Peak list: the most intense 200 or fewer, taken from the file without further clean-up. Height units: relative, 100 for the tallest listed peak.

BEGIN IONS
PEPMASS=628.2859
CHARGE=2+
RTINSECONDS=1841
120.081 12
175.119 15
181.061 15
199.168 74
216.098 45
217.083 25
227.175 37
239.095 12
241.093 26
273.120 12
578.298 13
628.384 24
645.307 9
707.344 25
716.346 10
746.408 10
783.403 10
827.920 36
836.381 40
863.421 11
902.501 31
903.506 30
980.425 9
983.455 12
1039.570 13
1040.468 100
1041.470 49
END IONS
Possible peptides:
  SQGFEEC[+57.0215]GTLK | confident, 99%
Elemental formula: C52H82N14O20S | Monoisotopic mass: 1254.5551 Da | Error: +1.7 ppm | Share of listed intensity explained: 44% | Backbone bonds with an ion: 5 of 10 | Organism: Brucella abortus | Stretches of unproven order: S1-Q2, C7-K11
Matched peaks: 1040.468 y9; 1041.470 y9 iso1; 216.098 b2; 836.381 y7; 707.344 y6; 578.298 y5; 120.081 Imm-F; 983.455 y8; 273.120 b3

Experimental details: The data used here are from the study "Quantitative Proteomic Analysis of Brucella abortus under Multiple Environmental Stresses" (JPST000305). Sample organism: Brucella abortus. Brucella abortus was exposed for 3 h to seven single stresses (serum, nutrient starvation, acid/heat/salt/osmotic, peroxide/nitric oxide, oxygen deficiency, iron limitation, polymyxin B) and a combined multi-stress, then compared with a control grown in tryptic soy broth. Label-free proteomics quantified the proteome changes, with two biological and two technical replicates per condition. Recorded for this sample: strain: 104-M; material: cells. Enzymatic digestion was performed using trypsin. Acquired on Q Exactive.